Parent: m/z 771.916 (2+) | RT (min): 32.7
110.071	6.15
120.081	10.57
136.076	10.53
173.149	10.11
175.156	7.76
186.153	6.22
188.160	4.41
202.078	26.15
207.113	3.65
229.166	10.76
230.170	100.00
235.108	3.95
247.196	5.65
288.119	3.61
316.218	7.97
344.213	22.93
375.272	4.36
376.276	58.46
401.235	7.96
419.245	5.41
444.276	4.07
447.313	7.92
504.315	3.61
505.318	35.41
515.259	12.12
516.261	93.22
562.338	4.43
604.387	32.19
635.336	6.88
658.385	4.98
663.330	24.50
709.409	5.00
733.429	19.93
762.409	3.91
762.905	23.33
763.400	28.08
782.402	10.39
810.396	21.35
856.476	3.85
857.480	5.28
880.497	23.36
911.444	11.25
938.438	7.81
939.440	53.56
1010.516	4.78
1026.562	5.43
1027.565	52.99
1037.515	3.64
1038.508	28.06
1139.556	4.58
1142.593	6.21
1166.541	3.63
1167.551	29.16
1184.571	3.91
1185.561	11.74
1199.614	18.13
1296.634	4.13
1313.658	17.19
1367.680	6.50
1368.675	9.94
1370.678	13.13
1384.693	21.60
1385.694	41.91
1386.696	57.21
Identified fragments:
ion	m/z
immonium F	120.081
whole tag	230.170
a1	316.218
b1	344.213
y1	376.276
b2	401.235
y2	505.318
b3	516.261
y3	604.387
a4	635.336
b4	663.330
y4	733.429
prec-H2O++	762.905
prec-NH3++	763.400
a5	782.402
b5	810.396
y5	880.497
a6	911.444
b6	939.440
a7	1010.516
y6	1027.565
b7	1038.508
a8	1139.556
y7	1142.593
b8	1167.551
y8	1199.614
Best hit: [TMT6plex]-NGDFFEVEK[TMT6plex] (almost certain, 99%)
Modified residues: a TMT 6/10/11-plex tag on the N-terminus and a TMT 6/10/11-plex tag on K9; Elemental formula: C65[13C]8H109N13[15N]2O21; Calculated monoisotopic mass: 1541.8132 Da; Matched intensity: 66%; Measured neutral mass: 1541.817 Da

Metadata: The sample under study is from Chryseobacterium sp. P567. Sample conditions: strain: WX1; material: cells; time: 24 h; medium: doxycycline degradation medium. Protease: trypsin. Data were collected with HCD fragmentation on Orbitrap Exploris 480.